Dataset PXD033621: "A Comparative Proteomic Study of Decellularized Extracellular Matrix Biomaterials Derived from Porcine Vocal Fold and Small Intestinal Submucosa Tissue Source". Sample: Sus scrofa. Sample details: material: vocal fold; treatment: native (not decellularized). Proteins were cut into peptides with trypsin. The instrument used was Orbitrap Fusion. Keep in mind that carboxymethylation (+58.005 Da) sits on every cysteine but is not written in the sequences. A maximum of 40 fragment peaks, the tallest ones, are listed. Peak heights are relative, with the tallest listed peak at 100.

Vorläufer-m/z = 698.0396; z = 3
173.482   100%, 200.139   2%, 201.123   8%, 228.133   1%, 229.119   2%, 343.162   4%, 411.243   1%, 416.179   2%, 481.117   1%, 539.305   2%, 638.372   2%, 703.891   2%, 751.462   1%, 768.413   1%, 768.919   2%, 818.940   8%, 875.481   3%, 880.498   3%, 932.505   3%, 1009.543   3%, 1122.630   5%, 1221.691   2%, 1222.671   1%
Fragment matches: 201.12 = a2, 229.12 = b2, 343.16 = b3, 411.24 = y3, 416.18 = TEGQ internal, 539.31 = y4, 638.37 = y5, 703.89 = y12(2+), 751.46 = y6, 768.41 = y13(2+), 768.92 = y13(2+) 13C, 818.94 = y14(2+), 875.48 = y15(2+), 880.50 = y7, 932.51 = y16(2+), 1009.54 = y8, 1122.63 = y9, 1221.69 = y10
ID: DINITEGQVLEEIVQHVR
Estimated probability: 99%
Chemical formula: C90H150N26O31; Theoretical neutral mass: 2091.0960 Da; Error: +0.4 ppm; Explained intensity: 34%; Bond coverage: 13 of 17; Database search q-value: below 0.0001; Measured neutral mass: 2091.097 Da